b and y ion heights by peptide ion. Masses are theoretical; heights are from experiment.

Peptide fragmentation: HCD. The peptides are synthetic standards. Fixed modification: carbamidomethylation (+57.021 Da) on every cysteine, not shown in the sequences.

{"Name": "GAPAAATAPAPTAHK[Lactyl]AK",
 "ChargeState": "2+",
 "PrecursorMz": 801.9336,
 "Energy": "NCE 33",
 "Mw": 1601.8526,
 "peak_mz": [147.113, 218.150, 226.119, 297.156, 368.193, 418.266, 439.230, 496.780, 540.278, 555.325, 593.304, 824.462, 895.500, 992.552, 1063.589, 1164.637, 1235.674, 1306.711, 1377.749],
 "relInt": [7, 3, 10, 12, 16, 4, 11, 5, 8, 14, 10, 28, 7, 100, 28, 26, 19, 7, 7],
 "ann": ["y1", "y2", "b3", "b4", "b5", "y3", "b6", "y9 2+", "b7", "y4", "b14 2+", "y7", "y8", "y9", "y10", "y11", "y12", "y13", "y14"]}

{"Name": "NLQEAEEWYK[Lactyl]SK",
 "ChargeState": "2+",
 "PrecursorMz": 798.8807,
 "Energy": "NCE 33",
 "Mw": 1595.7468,
 "peak_mz": [147.113, 228.134, 234.145, 356.193, 434.261, 485.235, 597.324, 783.404, 814.358, 912.446, 1041.489, 1112.526, 1241.568, 1369.627],
 "relInt": [26, 46, 52, 53, 100, 20, 100, 63, 5, 57, 53, 83, 87, 29],
 "ann": ["y1", "b2", "y2", "b3", "y3", "b4", "y4", "y5", "b7", "y6", "y7", "y8", "y9", "y10"]}

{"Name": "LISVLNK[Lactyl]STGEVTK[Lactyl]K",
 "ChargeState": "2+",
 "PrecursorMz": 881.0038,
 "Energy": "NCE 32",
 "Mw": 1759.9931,
 "peak_mz": [147.113, 227.175, 314.207, 347.229, 413.276, 448.277, 526.360, 547.345, 561.306, 618.328, 676.388, 733.409, 834.457, 921.489, 1121.605, 1235.648, 1348.732, 1534.832],
 "relInt": [40, 68, 25, 27, 26, 42, 5, 30, 8, 3, 5, 17, 41, 100, 24, 33, 54, 24],
 "ann": ["y1", "b2", "b3", "y2", "b4", "y3", "b5", "y4", "y9 2+", "y10 2+", "y5", "y6", "y7", "y8", "y9", "y10", "y11", "y13"]}

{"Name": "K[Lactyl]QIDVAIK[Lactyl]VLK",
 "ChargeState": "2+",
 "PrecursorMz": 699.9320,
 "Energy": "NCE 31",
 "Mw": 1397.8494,
 "peak_mz": [147.113, 260.197, 329.182, 359.265, 442.266, 557.293, 559.381, 656.361, 672.465, 743.503, 842.571, 957.598, 1070.682],
 "relInt": [89, 30, 100, 17, 24, 23, 21, 5, 6, 13, 29, 46, 80],
 "ann": ["y1", "y2", "b2", "y3", "b3", "b4", "y4", "b5", "y5", "y6", "y7", "y8", "y9"]}

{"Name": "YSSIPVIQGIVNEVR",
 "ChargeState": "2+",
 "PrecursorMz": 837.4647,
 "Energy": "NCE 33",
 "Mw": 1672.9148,
 "peak_mz": [175.119, 251.103, 274.187, 338.135, 403.230, 451.219, 517.273, 612.359, 616.341, 729.425, 786.447, 914.505, 1027.589, 1126.658, 1223.711, 1423.827],
 "relInt": [7, 7, 5, 7, 1, 1, 4, 7, 5, 1, 20, 23, 20, 6, 100, 2],
 "ann": ["y1", "b2", "y2", "b3", "y3", "b4", "y4", "y11 2+", "y5", "y6", "y7", "y8", "y9", "y10", "y11", "y13"]}

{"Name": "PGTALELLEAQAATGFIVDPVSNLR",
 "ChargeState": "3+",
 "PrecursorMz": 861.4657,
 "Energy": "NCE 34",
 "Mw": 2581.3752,
 "peak_mz": [155.081, 175.119, 256.129, 288.203, 327.166, 343.203, 440.250, 489.278, 569.293, 682.377, 685.399, 795.461, 800.426, 899.495, 924.504, 1012.579, 1123.599, 1159.647, 1216.668],
 "relInt": [5, 28, 5, 7, 8, 6, 7, 5, 16, 19, 100, 12, 33, 36, 17, 15, 10, 6, 9],
 "ann": ["b2", "y1", "b3", "y2", "b4", "y6 2+", "b5", "y4", "b6", "b7", "y6", "b8", "y7", "y8", "b9", "y9", "b11", "y10", "y11"]}